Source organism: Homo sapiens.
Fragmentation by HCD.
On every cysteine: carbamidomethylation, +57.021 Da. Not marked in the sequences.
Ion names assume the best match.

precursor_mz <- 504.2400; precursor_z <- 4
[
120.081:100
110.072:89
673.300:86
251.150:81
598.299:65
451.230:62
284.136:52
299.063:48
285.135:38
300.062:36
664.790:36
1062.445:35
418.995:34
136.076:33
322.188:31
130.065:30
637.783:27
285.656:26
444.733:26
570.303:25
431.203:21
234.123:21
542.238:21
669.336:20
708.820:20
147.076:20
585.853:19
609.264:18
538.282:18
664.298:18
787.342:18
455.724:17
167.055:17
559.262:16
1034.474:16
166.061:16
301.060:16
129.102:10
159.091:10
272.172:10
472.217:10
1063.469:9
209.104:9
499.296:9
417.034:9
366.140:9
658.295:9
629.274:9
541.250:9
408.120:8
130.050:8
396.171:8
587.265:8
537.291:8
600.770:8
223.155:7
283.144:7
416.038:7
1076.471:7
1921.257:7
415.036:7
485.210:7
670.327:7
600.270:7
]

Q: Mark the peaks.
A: 147.076: y1 +Q, 284.136: y2 +H, 431.203: y3 +F, 559.262: y4 +Q, 637.783: y9²⁺, 673.300: y10²⁺ +A, 708.820: y11²⁺ +A, 251.150: b2 +LH, 322.188: b3 +A, 451.230: b4 +E, 598.299: b5 +F, 669.336: b6 +A, 130.050: y1-NH3, 541.250: y4-H2O, 542.238: y4-NH3, 629.274: y9-NH3²⁺, 664.298: y10-H2O²⁺, 664.790: y10-NH3²⁺, 223.155: a2, 570.303: a5, 209.104: int(HA), 285.135: int(FH), 472.217: int(AERD), 110.072: imm H, 120.081: imm F, 159.091: imm W

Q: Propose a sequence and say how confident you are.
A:
- LHAEFAAERDWEQFHQ: 0.90

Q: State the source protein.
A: dCTP pyrophosphatase 1 (DCTPP1, Q9H773), residues 37 to 52.

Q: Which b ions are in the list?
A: b2, b3, b4, b5 and b6.